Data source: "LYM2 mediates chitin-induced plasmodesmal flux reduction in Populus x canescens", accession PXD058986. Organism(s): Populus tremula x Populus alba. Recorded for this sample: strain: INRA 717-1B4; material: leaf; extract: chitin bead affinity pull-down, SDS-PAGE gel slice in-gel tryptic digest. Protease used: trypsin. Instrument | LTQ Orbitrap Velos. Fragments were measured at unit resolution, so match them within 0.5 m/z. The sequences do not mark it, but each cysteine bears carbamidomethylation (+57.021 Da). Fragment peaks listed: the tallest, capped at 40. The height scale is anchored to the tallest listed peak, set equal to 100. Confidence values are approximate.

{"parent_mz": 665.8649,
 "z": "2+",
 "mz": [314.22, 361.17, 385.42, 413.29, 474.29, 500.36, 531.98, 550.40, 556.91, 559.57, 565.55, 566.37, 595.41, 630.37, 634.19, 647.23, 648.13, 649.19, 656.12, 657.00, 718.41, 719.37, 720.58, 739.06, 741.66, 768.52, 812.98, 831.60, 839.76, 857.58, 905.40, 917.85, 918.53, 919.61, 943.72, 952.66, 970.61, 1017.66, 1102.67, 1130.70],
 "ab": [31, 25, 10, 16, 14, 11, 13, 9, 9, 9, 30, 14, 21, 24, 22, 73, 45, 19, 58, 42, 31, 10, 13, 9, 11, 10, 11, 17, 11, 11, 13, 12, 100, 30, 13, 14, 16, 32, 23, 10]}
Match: SLLVSLDELGER
Confidence: 0.99
Modified residues: none | Theoretical neutral mass: 1329.7140 Da | Explained intensity: 45% | Bonds covered: 7 of 11
Ion assignments: 361.17 = y3 +GER | 474.29 = y4 +L | 718.41 = y6 +DE | 831.60 = y7 +L | 918.53 = y8 +S | 1017.66 = y9 +V | 1130.70 = y10 +L | 314.22 = b3 +SLL | 413.29 = b4 +V | 500.36 = b5 +S | 857.58 = b8 +LDE | 970.61 = b9 +L | 595.41 = b6-18 | 952.66 = b9-18 | 385.42 = a4 | 719.37 = y6+i | 919.61 = y8+i